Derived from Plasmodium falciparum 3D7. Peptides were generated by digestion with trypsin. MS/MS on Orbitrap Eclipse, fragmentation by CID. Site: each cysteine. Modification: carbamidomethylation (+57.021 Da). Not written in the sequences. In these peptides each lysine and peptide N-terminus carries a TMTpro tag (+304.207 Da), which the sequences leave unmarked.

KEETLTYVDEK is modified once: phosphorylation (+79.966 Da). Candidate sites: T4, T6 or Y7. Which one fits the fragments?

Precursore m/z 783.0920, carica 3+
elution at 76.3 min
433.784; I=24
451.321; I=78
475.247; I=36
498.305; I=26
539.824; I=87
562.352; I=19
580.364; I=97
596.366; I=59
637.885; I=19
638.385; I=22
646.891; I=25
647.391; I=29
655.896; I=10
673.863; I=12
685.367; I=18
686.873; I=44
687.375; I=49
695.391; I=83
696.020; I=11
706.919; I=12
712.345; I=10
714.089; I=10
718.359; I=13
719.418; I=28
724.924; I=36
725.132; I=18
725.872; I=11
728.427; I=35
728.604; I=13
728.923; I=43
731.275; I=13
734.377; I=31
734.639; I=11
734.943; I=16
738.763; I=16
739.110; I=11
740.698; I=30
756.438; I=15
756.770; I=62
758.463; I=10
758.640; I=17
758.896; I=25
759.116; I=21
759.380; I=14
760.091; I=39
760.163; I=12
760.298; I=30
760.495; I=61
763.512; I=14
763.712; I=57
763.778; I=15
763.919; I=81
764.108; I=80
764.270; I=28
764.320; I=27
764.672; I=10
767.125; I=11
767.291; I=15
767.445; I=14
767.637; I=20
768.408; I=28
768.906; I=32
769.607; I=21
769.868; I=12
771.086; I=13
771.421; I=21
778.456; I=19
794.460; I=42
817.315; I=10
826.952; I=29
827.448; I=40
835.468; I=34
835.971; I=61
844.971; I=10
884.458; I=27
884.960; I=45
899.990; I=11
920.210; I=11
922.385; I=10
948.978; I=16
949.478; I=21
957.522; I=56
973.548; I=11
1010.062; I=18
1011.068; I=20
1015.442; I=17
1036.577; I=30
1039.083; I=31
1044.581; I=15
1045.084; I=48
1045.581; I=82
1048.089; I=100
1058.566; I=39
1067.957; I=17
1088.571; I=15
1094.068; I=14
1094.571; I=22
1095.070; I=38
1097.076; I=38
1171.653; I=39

The site that agrees with y6+ at 1058.566 and y7+ at 1171.653 is T4 and not T6. Localization to T4 is in line with y5+ at 957.522, y6+ at 1058.566 and y7+ at 1171.653; localization to Y7 is not. KEET(ph)LTYVDEK, with T4 as the site.

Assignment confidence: 99%
Matched peaks:
433.784,b2++
451.321,y1+
498.305,b3++
539.824,b4-H3PO4++
562.352,y2-H2O+
580.364,y2+
596.366,b5-H3PO4++
646.891,b6-H3PO4++
647.391,b6-H3PO4++ iso1
686.873,b6-H2O++
687.375,b6-H2O++ iso1
695.391,y3+
728.427,b7-H3PO4++
728.923,b7-H3PO4++ iso1
768.408,b7-H2O++
768.906,b7-H2O++ iso1
794.460,y4+
826.952,b8++
827.448,b8++ iso1
835.468,b9-H3PO4++
835.971,b9-H3PO4++ iso1
884.458,b9++
884.960,b9++ iso1
899.990,b10-H3PO4++
948.978,b10++
949.478,b10++ iso1
957.522,y5+
1058.566,y6+
1171.653,y7+